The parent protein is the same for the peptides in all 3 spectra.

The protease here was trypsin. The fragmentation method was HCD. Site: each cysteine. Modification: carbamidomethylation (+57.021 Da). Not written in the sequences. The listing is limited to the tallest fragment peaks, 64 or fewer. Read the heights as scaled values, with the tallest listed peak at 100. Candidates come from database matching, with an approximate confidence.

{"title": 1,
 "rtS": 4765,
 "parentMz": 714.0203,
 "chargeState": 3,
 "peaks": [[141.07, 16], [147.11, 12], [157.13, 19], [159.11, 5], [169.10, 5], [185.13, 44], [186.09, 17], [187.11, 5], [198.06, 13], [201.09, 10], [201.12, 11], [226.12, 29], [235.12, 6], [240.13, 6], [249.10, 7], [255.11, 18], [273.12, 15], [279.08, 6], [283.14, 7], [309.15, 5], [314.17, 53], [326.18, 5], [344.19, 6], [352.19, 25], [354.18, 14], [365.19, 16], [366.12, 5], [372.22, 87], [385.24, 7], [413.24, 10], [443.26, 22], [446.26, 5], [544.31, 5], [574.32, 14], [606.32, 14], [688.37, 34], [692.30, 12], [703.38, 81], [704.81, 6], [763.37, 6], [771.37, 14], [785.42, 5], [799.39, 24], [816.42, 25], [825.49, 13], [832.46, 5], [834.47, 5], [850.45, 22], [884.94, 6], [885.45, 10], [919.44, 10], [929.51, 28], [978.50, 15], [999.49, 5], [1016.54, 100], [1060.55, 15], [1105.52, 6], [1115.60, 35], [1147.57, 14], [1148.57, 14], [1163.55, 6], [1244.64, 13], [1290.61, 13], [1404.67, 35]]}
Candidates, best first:
#1 GGASVVQHPEEAQFPYAPQK - confident, 99%
Assigned peaks:
mz,ion
147.11,y1
186.09,b3
255.11,b4-H2O
273.12,b4
352.19,y6++
354.18,b5-H2O
365.19,internal VQH
372.22,y3
443.26,y4
606.32,y5
703.38,y6
771.37,y13++
850.45,y7
884.94,y15++
885.45,y15++ isotope
978.50,y8
1290.61,b13
1404.67,y12
Another precursor seems to contribute: LAEVSLQNGAEAVK, 2+, precursor 714.89. Ions: b2 185.13, b3 314.17, b4 413.24, y4 446.26, y6 574.32, y7 688.37, y8 816.42, y9 929.51, y10 1016.54, y11 1115.60, y12 1244.64

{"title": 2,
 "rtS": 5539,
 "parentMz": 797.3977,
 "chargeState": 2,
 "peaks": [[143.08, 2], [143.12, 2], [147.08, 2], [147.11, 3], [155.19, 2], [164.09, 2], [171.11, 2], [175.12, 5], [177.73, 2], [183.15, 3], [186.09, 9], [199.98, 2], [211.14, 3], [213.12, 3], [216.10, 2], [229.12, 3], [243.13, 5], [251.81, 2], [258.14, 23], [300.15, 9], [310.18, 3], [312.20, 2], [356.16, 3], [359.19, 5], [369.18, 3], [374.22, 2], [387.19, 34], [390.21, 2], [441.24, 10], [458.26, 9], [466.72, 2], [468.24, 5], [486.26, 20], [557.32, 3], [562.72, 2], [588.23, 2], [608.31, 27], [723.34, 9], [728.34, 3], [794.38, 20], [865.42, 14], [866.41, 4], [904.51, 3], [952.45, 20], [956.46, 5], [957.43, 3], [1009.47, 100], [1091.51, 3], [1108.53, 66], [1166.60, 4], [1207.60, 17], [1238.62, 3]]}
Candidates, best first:
#1 SGLEVVGSAADAYQAR - confident, 99%
Assigned peaks:
mz,ion
143.08,internal AA
143.12,internal GL-CO
171.11,internal GL
175.12,y1
216.10,internal GSA
229.12,internal EV
243.13,internal LE
258.14,b3
300.15,internal GLE
359.19,a4
369.18,b4-H2O
374.22,y3
387.19,b4
458.26,a5
468.24,b5-H2O
486.26,b5
608.31,y5
723.34,y6
794.38,y7
865.42,y8
952.45,y9
1009.47,y10
1091.51,y11-NH3
1108.53,y11
1207.60,y12

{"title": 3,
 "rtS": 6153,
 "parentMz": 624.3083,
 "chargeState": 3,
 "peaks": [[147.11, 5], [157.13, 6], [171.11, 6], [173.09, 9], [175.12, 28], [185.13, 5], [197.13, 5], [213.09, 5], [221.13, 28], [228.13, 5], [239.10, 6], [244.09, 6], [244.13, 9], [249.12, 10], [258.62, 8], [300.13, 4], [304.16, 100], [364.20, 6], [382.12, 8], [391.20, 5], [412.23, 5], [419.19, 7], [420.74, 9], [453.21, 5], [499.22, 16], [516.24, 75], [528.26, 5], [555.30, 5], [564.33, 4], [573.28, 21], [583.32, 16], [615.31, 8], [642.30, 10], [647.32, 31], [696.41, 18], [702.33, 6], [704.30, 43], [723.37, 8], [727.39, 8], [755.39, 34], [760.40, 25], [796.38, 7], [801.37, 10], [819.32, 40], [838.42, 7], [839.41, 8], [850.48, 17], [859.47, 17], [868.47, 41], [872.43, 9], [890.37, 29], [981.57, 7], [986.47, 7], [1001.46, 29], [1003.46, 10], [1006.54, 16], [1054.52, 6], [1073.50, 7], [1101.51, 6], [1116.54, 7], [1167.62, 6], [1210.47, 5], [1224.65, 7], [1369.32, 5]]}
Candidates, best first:
#1 IGGLNHYLLADGMPDER - confident, 99%
Assigned peaks:
mz,ion
157.13,internal LA-CO
171.11,b2
175.12,y1
185.13,internal LA
213.09,internal PD
228.13,b3
244.09,internal ADG
258.62,y4++
304.16,y2
419.19,y3
499.22,y4-NH3
516.24,y4
528.26,internal LNHY
704.30,y6
727.39,a7
755.39,b7
819.32,y7
868.47,b8
890.37,y8
1003.46,y9
1116.54,y10
1167.62,b11
1224.65,b12

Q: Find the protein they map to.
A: Probable chemoreceptor glutamine deamidase CheD (cheD, A0A1Z3NBQ4, Bdellovibrio bacteriovorus).

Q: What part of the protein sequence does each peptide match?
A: IGGLNHYLLADGMPDER (39-55), SGLEVVGSAADAYQAR (192-207), GGASVVQHPEEAQFPYAPQK (470-489).

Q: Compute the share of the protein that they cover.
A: Of 518 residues, they cover 53 (10%).